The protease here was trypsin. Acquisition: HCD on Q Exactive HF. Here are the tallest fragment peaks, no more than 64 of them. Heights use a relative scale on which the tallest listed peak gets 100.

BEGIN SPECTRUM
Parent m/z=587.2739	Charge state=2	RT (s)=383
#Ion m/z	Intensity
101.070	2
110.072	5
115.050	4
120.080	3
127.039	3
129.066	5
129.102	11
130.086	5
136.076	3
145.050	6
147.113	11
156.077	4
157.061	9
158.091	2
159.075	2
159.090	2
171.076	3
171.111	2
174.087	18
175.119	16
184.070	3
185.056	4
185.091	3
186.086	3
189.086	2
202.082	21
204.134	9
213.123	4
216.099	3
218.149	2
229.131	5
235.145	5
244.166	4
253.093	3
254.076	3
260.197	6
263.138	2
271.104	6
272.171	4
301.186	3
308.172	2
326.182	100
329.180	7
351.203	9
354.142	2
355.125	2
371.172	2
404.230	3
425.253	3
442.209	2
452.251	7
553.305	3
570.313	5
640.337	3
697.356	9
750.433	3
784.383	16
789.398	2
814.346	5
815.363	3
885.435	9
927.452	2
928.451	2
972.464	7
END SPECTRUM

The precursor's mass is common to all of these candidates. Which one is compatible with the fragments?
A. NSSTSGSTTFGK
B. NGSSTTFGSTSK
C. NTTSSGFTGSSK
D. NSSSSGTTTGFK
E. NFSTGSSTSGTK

Candidate A, NSSTSGSTTFGK.

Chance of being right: 99%
Fragment matches: 120.080 (imm(F)), 129.102 (y1-18), 130.086 (y1-17), 147.113 (y1), 174.087 (a2), 184.070 (b2-18), 185.056 (b2-17), 202.082 (b2), 204.134 (y2), 271.104 (b3-18), 351.203 (y3), 452.251 (y4), 553.305 (y5), 640.337 (y6), 697.356 (y7), 784.383 (y8), 885.435 (y9), 972.464 (y10)